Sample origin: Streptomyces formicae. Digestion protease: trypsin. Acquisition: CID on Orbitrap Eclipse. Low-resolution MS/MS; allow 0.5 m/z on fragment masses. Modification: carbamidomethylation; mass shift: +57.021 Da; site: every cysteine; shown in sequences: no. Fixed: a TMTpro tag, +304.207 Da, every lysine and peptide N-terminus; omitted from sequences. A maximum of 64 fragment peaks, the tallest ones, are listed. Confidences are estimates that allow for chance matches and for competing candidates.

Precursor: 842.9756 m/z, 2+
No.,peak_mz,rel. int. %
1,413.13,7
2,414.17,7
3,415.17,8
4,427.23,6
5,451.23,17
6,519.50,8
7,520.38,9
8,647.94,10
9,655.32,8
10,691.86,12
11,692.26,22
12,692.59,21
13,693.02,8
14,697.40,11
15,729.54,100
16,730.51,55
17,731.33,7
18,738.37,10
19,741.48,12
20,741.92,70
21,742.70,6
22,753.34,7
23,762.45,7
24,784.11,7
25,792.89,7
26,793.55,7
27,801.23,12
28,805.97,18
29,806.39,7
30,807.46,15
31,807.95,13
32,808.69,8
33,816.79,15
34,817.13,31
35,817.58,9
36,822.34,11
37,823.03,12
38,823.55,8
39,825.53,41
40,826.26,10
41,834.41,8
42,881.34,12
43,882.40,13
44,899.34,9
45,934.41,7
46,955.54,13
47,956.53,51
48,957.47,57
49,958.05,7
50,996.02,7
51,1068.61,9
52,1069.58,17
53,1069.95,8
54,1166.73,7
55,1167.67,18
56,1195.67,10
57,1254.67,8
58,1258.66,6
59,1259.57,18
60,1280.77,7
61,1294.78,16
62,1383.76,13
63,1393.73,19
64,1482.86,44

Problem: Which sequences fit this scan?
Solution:
1. TLPIPELGQEVQG, probability 99%

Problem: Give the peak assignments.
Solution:
m/z 956.53: y9
m/z 1069.58: y10 +I
m/z 1166.73: y11 +P
m/z 519.50: b2 +TL
m/z 729.54: b4 +PI
m/z 955.54: b6 +PE
m/z 1068.61: b7 +L
m/z 415.17: y4-NH3

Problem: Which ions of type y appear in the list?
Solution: y9, y10 and y11.

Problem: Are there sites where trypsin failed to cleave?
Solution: Missed cleavages: none.

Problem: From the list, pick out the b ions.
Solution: b2, b4, b6 and b7.

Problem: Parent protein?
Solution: ATPase dynein-related AAA domain-containing protein (KY5_4894, A0A291QE66), residues 208 to 220.